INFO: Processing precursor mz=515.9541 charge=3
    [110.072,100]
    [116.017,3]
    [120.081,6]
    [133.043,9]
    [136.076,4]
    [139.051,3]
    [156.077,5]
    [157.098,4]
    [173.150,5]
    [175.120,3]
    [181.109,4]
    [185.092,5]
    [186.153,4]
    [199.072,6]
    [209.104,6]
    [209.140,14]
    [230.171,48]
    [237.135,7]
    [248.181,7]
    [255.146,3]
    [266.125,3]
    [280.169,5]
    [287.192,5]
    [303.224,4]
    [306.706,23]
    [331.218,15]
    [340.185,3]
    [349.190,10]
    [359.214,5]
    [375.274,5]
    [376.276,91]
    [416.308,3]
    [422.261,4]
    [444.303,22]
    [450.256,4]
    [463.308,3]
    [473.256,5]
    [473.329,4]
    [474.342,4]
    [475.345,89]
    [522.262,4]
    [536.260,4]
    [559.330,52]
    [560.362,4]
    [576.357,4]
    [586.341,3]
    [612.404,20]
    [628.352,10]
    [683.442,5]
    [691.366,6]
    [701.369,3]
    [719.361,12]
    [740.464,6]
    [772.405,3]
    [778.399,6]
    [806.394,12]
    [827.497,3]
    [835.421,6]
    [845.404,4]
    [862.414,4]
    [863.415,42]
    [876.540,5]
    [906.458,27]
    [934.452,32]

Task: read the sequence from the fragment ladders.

A neutral mass of 1544.840 Da follows from the precursor at m/z 515.9541 with charge 3+.

y ions in order from the C-terminus, measured from water plus a proton (19.018):
y1 376.276: +357.258 = K(+229.16)
y2 475.345: +99.069 = V
y3 612.404: +137.059 = H
y4 683.442: +71.038 = A
y5 740.464: +57.022 = G
y6 827.497: +87.033 = S
How far from the last y ion to MH+? 718.35 = a gap, not read here

Stepping through the b ions from the N-terminus, beginning from a proton (1.007):
b1 331.218: +330.211 = T with the terminal +229.16
b2 444.303: +113.085 = L/I
b3 559.330: +115.027 = a mass that would fit D
b4 719.361: +160.031 = C(+57.02)
b5 806.394: +87.033 = S
b6 863.415: +57.021 = G
b7 934.452: +71.037 = A
From the end of the b ladder to the whole peptide (MH+, less water): 593.39 = a gap, not read here

Partial sequence: [TMT6plex]-TL[115.027 Da]C[Carbamidomethyl]SGAHVK[TMT6plex]. L = Leu or Ile.

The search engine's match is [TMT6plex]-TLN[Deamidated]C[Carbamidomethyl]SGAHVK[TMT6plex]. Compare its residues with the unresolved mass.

The gap of 115.027 is N[Deamidated], calculated 115.027.
Total: 1544.839 Da calculated, 1544.840 Da from the precursor.

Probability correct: 99%
Peak labels: 110.072 imm(H); 376.276 y1; 475.345 y2; 559.330 b3; 230.171 tag ion; 863.415 b6; 934.452 b7; 906.458 a7; 306.706 y3(2+); 444.303 b2; 612.404 y3; 331.218 b1; 209.140 int HV-CO; 719.361 b4; 806.394 b5; 133.043 imm(C(cam)); 237.135 int HV; 778.399 a5; 691.366 a4; 209.104 int AH; 740.464 y5; 835.421 a6; 683.442 y4; 845.404 b6-H2O; 181.109 int AH-CO; 536.260 b8(2+); 303.224 a1; 827.497 y6; 266.125 int GAH; 416.308 a2